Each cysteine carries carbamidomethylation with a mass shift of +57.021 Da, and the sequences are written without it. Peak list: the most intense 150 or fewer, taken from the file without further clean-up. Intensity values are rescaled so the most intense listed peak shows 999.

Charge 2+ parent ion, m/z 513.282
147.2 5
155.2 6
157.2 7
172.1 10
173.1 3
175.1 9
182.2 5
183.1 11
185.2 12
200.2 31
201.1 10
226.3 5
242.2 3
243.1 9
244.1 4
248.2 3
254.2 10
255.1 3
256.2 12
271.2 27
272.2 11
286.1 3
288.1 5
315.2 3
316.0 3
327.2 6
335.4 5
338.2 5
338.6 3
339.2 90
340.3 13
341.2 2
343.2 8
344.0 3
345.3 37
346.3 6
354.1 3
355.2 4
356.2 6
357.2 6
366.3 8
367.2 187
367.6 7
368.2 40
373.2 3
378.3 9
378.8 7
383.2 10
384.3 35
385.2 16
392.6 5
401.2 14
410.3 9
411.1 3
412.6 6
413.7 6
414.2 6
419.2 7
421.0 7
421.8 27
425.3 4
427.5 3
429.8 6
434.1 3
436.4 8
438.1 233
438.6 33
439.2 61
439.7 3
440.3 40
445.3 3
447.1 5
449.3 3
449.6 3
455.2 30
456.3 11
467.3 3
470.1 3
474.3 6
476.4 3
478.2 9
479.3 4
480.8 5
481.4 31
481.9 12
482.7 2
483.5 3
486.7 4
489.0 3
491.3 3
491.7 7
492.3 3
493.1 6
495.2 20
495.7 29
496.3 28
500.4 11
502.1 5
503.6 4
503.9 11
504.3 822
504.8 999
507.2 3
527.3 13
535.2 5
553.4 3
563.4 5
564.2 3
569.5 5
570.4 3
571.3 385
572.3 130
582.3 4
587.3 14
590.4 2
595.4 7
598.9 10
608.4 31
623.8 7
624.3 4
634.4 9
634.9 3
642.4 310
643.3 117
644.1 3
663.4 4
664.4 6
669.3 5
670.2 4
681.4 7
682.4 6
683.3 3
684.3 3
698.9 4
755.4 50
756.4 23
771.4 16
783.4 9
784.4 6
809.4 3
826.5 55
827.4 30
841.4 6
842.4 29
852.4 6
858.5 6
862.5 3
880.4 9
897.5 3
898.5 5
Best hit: QAALAPEPTK (99%)
Calculated mass: 1024.5553 Da
Explained intensity: 49%
Backbone bonds with an ion: 5 of 9
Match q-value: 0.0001
Source protein: Nucleoplasmin-like domain-containing protein (AB1Y20_005902, A0AB34J2Y4)
Position in protein: 31-40
Species: Prymnesium parvum
Precursor neutral mass: 1024.549 Da
Peaks accounted for: 200.2 -> b2; 271.2 -> b3; 345.3 -> y3; 367.2 -> b4-NH3; 384.3 -> b4; 455.2 -> b5; 456.3 -> b5 M+1; 504.3 -> parent-H2O 2+; 571.3 -> y5; 572.3 -> y5 M+1; 642.4 -> y6; 643.3 -> y6 M+1; 755.4 -> y7; 756.4 -> y7 M+1; 826.5 -> y8; 827.4 -> y8 M+1

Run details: The sample material stems from Prymnesium parvum. Sample conditions: strain: 12B1; material: lyophilized cell pellet; extract: tryptic peptides (urea/SDS lysate). Digested with trypsin. Acquisition: CID on Orbitrap Fusion. Fragment tolerance: 0.5 m/z.